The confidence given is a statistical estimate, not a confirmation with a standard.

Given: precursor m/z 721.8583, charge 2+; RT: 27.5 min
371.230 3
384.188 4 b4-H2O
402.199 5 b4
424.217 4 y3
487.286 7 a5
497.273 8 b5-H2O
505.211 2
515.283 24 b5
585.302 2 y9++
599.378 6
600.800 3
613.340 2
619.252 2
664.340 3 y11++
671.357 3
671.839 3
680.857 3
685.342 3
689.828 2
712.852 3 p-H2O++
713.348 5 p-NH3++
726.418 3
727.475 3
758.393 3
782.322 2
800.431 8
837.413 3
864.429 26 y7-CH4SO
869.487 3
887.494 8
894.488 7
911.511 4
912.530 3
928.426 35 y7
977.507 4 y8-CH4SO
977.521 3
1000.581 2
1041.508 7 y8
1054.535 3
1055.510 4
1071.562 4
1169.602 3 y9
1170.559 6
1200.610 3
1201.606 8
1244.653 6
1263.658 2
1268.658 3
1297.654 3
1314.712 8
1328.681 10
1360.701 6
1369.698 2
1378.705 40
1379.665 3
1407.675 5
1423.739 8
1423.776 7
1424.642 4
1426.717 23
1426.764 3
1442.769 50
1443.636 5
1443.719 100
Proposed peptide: DGTKIPM[Oxidation]M[Oxidation]INYK
Est. probability: 90%
Modifications: oxidation on M7 and oxidation on M8
Elemental formula: C62H103N15O20S2
Calculated monoisotopic mass: 1441.6945 Da
Error: +5.2 ppm
Share of listed intensity explained: 26%
Cleavages seen: 5 of 11
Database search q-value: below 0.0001
Observed mass: 1441.702 Da

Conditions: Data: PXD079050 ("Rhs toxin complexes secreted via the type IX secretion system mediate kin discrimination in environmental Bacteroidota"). The sample comes from Chryseobacterium nematophagum. Recorded for this sample: material: culture supernatant (secreted proteins); time: overnight culture; extract: TCA precipitation. Digestion protease: trypsin. The instrument in this experiment was timsTOF HT.